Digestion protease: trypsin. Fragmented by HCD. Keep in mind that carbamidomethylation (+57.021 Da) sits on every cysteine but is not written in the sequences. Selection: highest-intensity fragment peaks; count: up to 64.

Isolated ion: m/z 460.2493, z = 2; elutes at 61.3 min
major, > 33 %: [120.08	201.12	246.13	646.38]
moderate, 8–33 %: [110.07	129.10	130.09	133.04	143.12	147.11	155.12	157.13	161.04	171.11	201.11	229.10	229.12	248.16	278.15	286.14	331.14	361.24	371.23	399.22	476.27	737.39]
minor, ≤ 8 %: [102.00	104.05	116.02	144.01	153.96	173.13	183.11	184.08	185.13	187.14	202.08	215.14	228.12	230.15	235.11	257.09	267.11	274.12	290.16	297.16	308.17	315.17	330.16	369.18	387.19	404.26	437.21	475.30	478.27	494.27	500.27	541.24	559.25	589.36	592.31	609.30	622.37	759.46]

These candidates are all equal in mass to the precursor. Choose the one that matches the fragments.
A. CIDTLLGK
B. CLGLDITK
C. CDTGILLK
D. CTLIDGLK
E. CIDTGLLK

B, peptide CLGLDITK.

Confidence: 99%
Assignments: [(246.13, "a2"), (201.12, "internal-LD-CO"), (646.38, "y6"), (286.14, "internal-GLD"), (133.04, "a1"), (248.16, "y2"), (129.10, "y1-H2O"), (147.11, "y1"), (130.09, "y1-NH3"), (361.24, "y3"), (171.11, "internal-LG"), (143.12, "internal-LG-CO"), (229.12, "internal-LD"), (331.14, "b3"), (476.27, "y4"), (399.22, "internal-LGLD"), (371.23, "y7-H2O²⁺"), (759.46, "y7"), (230.15, "y2-H2O"), (274.12, "b2"), (541.24, "b5-H2O"), (215.14, "internal-IT"), (330.16, "internal-DIT"), (589.36, "y5"), (559.25, "b5"), (187.14, "internal-IT-CO")]